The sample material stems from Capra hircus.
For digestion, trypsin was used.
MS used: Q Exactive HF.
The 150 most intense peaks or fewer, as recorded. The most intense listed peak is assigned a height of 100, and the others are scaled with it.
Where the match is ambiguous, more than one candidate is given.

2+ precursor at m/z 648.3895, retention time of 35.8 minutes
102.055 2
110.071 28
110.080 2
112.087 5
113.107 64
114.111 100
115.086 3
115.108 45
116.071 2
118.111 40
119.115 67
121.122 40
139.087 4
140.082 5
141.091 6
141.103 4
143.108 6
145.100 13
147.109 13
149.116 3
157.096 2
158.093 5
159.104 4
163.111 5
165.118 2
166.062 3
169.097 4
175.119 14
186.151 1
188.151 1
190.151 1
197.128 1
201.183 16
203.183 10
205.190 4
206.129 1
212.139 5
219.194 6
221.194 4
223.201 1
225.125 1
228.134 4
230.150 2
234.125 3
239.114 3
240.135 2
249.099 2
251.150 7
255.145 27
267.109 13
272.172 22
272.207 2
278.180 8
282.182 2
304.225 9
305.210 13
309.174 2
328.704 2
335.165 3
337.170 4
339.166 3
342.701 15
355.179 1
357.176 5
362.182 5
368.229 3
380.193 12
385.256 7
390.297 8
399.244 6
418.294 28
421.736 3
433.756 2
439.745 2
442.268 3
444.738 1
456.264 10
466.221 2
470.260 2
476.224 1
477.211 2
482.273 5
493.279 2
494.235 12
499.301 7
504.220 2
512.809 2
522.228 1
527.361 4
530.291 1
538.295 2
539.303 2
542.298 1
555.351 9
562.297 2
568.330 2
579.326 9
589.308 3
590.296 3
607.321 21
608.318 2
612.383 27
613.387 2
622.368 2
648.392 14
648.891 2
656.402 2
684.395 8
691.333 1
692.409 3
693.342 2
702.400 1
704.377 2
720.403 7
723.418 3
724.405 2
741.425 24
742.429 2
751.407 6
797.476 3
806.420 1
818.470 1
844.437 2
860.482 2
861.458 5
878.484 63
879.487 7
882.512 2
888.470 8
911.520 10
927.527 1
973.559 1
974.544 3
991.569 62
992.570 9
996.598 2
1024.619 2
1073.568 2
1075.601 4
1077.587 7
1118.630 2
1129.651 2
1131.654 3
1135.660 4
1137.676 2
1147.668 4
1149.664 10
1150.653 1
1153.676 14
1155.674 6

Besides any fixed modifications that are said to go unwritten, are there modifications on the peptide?
Yes, it carries an iTRAQ 8-plex tag on the N-terminus.

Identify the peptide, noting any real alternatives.
1. (itraq8)-IHELNLPR	near certain

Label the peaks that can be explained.
114.111 -> reporter ion, 119.115 -> reporter ion, 113.107 -> reporter ion, 878.484 -> y7, 115.108 -> reporter ion, 118.111 -> reporter ion, 121.122 -> reporter ion, 418.294 -> b1, 110.071 -> immonium H, 255.145 -> y2-NH3, 612.383 -> y5, 741.425 -> y6, 272.172 -> y2, 175.119 -> y1, 648.392 -> parent²⁺, 267.109 -> internal HE, 305.210 -> tag ion, 494.235 -> internal HELN, 380.193 -> internal HEL, 456.264 -> b5²⁺, 911.520 -> b5, 555.351 -> b2, 390.297 -> a1, 684.395 -> b3, 499.301 -> y4, 385.256 -> y3, 879.487 -> y7 M+1, 399.244 -> b4²⁺, 362.182 -> internal HEL-H2O, 861.458 -> y7-NH3, 112.087 -> immonium R-NH3, 482.273 -> y4-NH3, 158.093 -> y1-NH3, 357.176 -> internal ELN, 527.361 -> a2, 228.134 -> internal LN, 368.229 -> y3-NH3, 797.476 -> b4, 239.114 -> internal HE-CO, 723.418 -> y6-H2O, 339.166 -> internal ELN-H2O, 648.891 -> parent²⁺ M+1, 512.809 -> b6²⁺, 470.260 -> internal ELNL, 742.429 -> y6 M+1, 439.745 -> y7²⁺, 860.482 -> y7-H2O, 656.402 -> a3, 102.055 -> immonium E, 724.405 -> y6-NH3, 613.387 -> y5 M+1, 249.099 -> internal HE-H2O, 1024.619 -> b6

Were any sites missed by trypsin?
None were missed.

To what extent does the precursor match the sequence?
Against the calculated m/z of 648.3905, the error is -1.5 ppm.